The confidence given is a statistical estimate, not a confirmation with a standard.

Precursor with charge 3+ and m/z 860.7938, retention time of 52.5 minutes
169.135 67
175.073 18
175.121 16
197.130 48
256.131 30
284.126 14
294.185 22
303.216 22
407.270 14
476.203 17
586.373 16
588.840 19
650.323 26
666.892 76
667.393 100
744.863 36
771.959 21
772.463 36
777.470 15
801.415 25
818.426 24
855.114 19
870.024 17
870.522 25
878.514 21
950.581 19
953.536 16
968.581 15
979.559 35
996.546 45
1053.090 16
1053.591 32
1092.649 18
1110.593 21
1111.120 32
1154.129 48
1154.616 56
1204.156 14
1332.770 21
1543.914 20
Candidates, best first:
1. SSVSDISQYRVEHLTTFVLDRK (confidence 90%)
Elemental formula: C113H182N32O37
Calculated monoisotopic mass: 2579.3344 Da
Explained intensity: 36%
Source protein: Epidermal growth factor receptor kinase substrate 8 (EPS8, Q12929)
Protein positions: 57-78
Protein's organism: Homo sapiens
Neutral mass: 2579.360 Da
Fragment assignments: 303.216: y2 +RK, 777.470: y6, 878.514: y7 +T, 979.559: y8 +T, 1092.649: y9 +L, 996.546: y16++, 1053.090: y17++ +I, 1110.593: y18++ +D, 1154.129: y19++ +S, 175.073: b2 +SS, 476.203: b5 +VSD, 744.863: b13++, 801.415: b14++ +L, 256.131: b3-H2O, 855.114: p-NH3+++, 1053.591: y17++ 13C

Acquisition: Taxonomy: Homo sapiens. Tandem mass spectra were obtained by HCD.